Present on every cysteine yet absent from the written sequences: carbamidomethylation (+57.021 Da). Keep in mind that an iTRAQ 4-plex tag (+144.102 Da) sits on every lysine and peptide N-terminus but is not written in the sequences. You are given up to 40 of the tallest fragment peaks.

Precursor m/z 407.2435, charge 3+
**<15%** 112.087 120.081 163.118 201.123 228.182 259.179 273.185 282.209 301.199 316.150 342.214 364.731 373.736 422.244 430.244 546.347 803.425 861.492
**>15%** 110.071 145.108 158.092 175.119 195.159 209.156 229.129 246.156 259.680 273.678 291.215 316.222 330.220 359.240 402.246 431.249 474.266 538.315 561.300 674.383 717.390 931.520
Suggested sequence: KELSDIAR, 85%
Molecular formula: C47[13C]6H94N14[15N]2O16; Precursor mass error: -7.3 ppm; Matched intensity: 61%; Bond coverage: 7 of 7; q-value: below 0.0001; Precursor neutral mass: 1218.709 Da; Residues whose order the peaks leave open: none
Annotated peaks: 112.087 (Imm-R-NH3), 145.108 (intact tag), 158.092 (y1-NH3), 175.119 (y1), 201.123 (LS internal), 209.156 (b1(2+)), 229.129 (y2-NH3), 246.156 (y2), 273.678 (b2(2+)), 316.150 (LSD internal), 330.220 (b3(2+)), 342.214 (y3-NH3), 359.240 (y3), 364.731 (b4-H2O(2+)), 373.736 (b4(2+)), 422.244 (b5-H2O(2+)), 431.249 (b5(2+)), 474.266 (y4), 546.347 (b2), 561.300 (y5), 674.383 (y6), 803.425 (y7), 861.492 (b5)

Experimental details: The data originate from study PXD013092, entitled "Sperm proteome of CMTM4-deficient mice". Material from Mus musculus was analysed. Conditions of this sample: material: sperm; itraq mix: Cmtm4 knockout and wild type. Protein cleavage by trypsin. Which instrument? Q Exactive.